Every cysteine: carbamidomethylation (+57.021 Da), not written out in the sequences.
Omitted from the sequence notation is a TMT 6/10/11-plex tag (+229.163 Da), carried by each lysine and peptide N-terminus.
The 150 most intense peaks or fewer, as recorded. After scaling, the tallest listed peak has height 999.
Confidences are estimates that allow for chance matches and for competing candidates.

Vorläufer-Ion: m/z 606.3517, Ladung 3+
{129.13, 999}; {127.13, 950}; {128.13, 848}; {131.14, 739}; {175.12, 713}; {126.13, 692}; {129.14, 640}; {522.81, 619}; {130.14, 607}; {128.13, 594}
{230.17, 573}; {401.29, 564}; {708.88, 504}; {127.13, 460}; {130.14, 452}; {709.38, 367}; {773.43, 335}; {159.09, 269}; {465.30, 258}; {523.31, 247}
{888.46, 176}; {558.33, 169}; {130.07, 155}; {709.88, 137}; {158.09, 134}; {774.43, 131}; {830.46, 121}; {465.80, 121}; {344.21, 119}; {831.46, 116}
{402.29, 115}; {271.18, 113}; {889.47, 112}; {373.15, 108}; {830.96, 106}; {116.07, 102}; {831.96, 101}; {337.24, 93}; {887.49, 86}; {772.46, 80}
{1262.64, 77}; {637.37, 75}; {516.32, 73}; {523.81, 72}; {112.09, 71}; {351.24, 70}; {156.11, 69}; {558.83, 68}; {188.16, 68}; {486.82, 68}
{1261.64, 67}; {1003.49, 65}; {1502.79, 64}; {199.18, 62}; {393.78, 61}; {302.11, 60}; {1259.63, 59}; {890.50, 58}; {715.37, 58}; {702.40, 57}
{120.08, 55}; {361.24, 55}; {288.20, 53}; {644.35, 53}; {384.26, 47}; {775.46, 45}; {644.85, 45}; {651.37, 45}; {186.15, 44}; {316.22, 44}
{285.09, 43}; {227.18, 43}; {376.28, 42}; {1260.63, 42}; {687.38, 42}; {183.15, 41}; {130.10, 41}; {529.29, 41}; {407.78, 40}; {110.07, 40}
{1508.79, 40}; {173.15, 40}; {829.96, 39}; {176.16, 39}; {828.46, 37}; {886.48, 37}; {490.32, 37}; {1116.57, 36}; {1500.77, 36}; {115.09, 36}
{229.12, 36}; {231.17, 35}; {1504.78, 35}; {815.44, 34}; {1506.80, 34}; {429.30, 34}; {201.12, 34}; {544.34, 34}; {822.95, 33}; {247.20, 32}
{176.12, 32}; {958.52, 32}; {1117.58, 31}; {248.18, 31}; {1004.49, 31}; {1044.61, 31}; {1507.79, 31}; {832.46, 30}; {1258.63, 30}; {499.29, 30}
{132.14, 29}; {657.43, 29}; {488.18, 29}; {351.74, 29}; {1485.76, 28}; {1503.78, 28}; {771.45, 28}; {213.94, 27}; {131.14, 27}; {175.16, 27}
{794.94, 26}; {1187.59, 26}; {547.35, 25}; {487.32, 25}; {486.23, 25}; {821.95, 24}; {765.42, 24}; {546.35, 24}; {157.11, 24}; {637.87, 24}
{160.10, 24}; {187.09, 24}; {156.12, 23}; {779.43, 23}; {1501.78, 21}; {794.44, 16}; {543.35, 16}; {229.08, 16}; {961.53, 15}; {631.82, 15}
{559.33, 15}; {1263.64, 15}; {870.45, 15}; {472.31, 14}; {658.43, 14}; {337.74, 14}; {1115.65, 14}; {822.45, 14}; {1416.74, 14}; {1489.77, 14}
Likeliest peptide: NKLDDAWDLLR, secure, 99%
Modified residues: only the fixed ones
Molecular formula: C76[13C]8H135N19[15N]2O23
Calculated monoisotopic mass: 1816.0249 Da
Mass error: +4.6 ppm
Cleavages seen: 10 of 10
Precursor neutral mass: 1816.033 Da
Order taken from the database: none
Matched peaks: 112.09: imm R-NH3; 126.13: reporter; 127.13: reporter; 127.13: reporter; 128.13: reporter; 128.13: reporter; 129.13: reporter; 129.14: reporter; 130.14: reporter; 130.14: reporter; 131.14: reporter; 131.14: reporter; 132.14: reporter isotope; 157.11: y1-H2O; 158.09: y1-NH3; 159.09: imm W; 160.10: imm W isotope; 175.12: y1; 176.12: y1 isotope; 199.18: int LL-CO; 201.12: int LD-CO; 227.18: int LL; 229.12: int LD; 230.17: intact tag; 231.17: intact tag isotope; 271.18: y2-NH3; 288.20: y2; 302.11: int WD; 316.22: a1; 344.21: b1; 351.24: b2 2+; 351.74: b2 2+ isotope; 373.15: int DAW; 384.26: y3-NH3; 401.29: y3; 402.29: y3 isotope; 407.78: b3 2+; 465.30: b4 2+; 465.80: b4 2+ isotope; 486.23: int AWDL; 488.18: int DDAW; 499.29: y4-NH3; 516.32: y4; 522.81: b5 2+; 523.31: b5 2+ isotope; 523.81: b5 2+ 2nd isotope; 558.33: b6 2+; 558.83: b6 2+ isotope; 559.33: b6 2+ 2nd isotope; 651.37: b7 2+; 702.40: y5; 708.88: b8 2+; 709.38: b8 2+ isotope; 709.88: b8 2+ 2nd isotope; 765.42: b9 2+; 773.43: y6; 774.43: y6 isotope; 870.45: y7-H2O; 888.46: y7; 889.47: y7 isotope; 1003.49: y8; 1004.49: y8 isotope; 1044.61: b5; 1115.65: b6; 1116.57: y9; 1117.58: y9 isotope; 1416.74: b8

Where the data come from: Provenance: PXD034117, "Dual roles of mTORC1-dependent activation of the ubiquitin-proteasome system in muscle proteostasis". The analysed material came from Mus musculus. The protein sample was treated with trypsin for digestion. Measured on Q Exactive HF.